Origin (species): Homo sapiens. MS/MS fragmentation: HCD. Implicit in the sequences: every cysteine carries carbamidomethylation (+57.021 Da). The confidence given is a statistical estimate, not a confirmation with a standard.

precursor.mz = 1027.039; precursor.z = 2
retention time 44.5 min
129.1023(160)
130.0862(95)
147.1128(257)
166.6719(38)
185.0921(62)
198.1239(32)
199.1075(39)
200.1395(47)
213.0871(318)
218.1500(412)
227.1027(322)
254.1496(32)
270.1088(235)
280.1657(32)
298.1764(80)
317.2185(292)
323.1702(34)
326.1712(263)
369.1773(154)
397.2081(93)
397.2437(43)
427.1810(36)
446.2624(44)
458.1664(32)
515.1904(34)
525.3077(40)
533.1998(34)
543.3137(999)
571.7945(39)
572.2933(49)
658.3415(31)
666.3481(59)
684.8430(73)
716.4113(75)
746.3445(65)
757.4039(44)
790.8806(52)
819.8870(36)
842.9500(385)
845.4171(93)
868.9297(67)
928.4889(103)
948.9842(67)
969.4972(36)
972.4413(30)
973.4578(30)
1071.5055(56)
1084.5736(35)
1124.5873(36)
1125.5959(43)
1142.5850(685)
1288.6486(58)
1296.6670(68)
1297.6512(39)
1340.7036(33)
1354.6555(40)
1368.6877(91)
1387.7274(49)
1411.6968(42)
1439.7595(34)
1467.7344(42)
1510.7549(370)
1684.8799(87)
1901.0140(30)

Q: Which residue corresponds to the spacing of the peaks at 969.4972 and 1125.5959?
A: The gap amounts to 156.0987; the matching residue is arginine (R) at residue mass 156.1011.

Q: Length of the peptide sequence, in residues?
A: The peptide is 19 residues long.

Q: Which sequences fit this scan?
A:
#1 VGPDPSLVYRPDVDPEVAK (firm)

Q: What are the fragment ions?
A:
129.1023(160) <a2>
130.0862(95) <y1-NH3>
147.1128(257) <y1>
166.6719(38) <unknown>
185.0921(62) <int(PS)>
198.1239(32) <unknown>
199.1075(39) <int(PE-CO)>
200.1395(47) <y2-H2O>
213.0871(318) <int(PD)>
218.1500(412) <y2>
227.1027(322) <int(PE)>
254.1496(32) <b3>
270.1088(235) <int(GPD)>
280.1657(32) <int(PSL-H2O)>
298.1764(80) <int(PSL)>
317.2185(292) <y3>
323.1702(34) <unknown>
326.1712(263) <int(PEV)>
369.1773(154) <b4>
397.2081(93) <int(PEVA)>
397.2437(43) <int(PSLV)>
427.1810(36) <int(PDVD)>
446.2624(44) <y4>
458.1664(32) <unknown>
515.1904(34) <unknown>
525.3077(40) <y5-H2O>
533.1998(34) <unknown>
543.3137(999) <y5>
571.7945(39) <unknown>
572.2933(49) <unknown>
658.3415(31) <y6>
666.3481(59) <b7>
684.8430(73) <unknown>
716.4113(75) <int(PSLVYR)>
746.3445(65) <unknown>
757.4039(44) <y7>
790.8806(52) <unknown>
819.8870(36) <unknown>
842.9500(385) <y15++>
845.4171(93) <unknown>
868.9297(67) <b16++>
928.4889(103) <b9>
948.9842(67) <y17++>
969.4972(36) <y9>
972.4413(30) <unknown>
973.4578(30) <unknown>
1071.5055(56) <unknown>
1084.5736(35) <b10>
1124.5873(36) <unknown>
1125.5959(43) <y10>
1142.5850(685) <unknown>
1288.6486(58) <y11>
1296.6670(68) <b12>
1297.6512(39) <unknown>
1340.7036(33) <unknown>
1354.6555(40) <unknown>
1368.6877(91) <unknown>
1387.7274(49) <y12>
1411.6968(42) <unknown>
1439.7595(34) <unknown>
1467.7344(42) <unknown>
1510.7549(370) <b14>
1684.8799(87) <y15>
1901.0140(30) <unknown>

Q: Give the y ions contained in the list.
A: y1, y2, y3, y4, y5, y6, y7, y9, y10, y11, y12, y15 and y17.

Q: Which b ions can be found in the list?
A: b3, b4, b7, b9, b10, b12, b14 and b16.